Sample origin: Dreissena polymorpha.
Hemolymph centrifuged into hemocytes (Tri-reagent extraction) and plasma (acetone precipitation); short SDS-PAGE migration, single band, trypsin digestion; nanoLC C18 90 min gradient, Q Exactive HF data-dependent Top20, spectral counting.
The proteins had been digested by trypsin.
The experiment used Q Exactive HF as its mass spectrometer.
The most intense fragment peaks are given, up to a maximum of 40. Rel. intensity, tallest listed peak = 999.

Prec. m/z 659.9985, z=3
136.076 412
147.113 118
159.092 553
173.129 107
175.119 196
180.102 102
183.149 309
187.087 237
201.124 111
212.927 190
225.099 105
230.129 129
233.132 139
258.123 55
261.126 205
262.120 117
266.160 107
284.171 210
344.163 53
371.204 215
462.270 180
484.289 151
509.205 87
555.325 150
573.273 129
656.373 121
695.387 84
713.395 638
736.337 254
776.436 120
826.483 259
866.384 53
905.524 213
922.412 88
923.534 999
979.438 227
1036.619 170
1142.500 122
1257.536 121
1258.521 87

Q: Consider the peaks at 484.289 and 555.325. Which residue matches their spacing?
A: The residue matching the gap of 71.036 is alanine (A), residue mass 71.037.

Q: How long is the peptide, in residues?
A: 18 amino acid residues.

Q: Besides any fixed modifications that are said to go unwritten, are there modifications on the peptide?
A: Yes, this peptide has oxidation on M6 and oxidation on M8.

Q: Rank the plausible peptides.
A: GDFNTM(ox)LM(ox)LPLGTALSHK
Chance of being right: 0.99

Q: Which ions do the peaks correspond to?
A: [(147.113, "y1"), (284.171, "y2"), (371.204, "y3"), (484.289, "y4"), (555.325, "y5"), (656.373, "y6"), (713.395, "y7"), (826.483, "y8"), (923.534, "y9"), (462.270, "y9++"), (1036.619, "y10"), (266.160, "y2-H2O"), (695.387, "y7-H2O"), (905.524, "y9-H2O"), (173.129, "LS-CO internal"), (201.124, "LS internal"), (225.099, "SH internal"), (233.132, "M(ox)L-CO internal"), (261.126, "M(ox)L internal"), (262.120, "FN internal")]
Another precursor seems to contribute: AWGYGWDYGWYSSSHR (3+, m/z 659.95): y1 175.119, b2 258.123, y5 573.273, y6 736.337, y7 922.412, y8 979.438, y9 1142.500, y10 1257.536